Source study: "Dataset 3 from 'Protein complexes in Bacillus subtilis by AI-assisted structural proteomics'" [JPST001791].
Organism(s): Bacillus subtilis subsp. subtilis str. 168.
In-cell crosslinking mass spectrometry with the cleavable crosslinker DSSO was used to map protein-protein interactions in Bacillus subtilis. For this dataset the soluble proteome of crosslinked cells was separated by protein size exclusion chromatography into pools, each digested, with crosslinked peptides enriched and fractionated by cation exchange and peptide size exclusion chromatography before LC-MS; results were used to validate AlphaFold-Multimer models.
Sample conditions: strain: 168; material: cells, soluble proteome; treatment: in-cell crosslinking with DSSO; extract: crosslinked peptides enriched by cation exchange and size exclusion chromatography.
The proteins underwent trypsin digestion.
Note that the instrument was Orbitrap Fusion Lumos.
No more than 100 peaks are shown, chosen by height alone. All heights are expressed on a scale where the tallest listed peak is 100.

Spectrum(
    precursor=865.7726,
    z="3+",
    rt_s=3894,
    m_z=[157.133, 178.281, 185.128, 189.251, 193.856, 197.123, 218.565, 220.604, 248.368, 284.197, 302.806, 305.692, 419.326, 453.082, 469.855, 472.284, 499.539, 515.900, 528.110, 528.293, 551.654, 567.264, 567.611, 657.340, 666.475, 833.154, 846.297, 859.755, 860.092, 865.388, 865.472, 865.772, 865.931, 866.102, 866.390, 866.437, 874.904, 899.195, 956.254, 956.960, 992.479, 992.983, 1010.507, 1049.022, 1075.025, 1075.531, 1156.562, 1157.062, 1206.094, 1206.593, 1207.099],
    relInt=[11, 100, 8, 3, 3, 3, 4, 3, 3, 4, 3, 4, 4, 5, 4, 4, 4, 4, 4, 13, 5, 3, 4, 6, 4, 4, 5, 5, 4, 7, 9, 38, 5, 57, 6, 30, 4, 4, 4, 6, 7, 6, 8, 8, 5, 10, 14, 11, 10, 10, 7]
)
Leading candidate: AIVYENGPHVTTPEWM[Oxidation]LLPFHK [0.90]
Elemental formula: C122H179N29O32S
Monoisotopic mass: 2594.2992 Da
Bonds covered: 6 of 21
Source protein: Aerobic glycerol-3-phosphate dehydrogenase (glpD, P18158)
Position in protein: 91-112
Species: Bacillus subtilis
Assigned peaks: y_4 = 528.29; y_10^2+ = 657.34; y_17^2+ = 1010.51; y_18^2+ = 1075.03; y_20^2+ = 1206.09; b_2 = 185.13; b_3 = 284.20; a_2 = 157.13; prec^3+ = 865.77; prec^3+ 13C = 866.10; prec^3+ 13C2 = 866.44; y_18^2+ 13C = 1075.53; y_20^2+ 13C = 1206.59; y_20^2+ 13C2 = 1207.10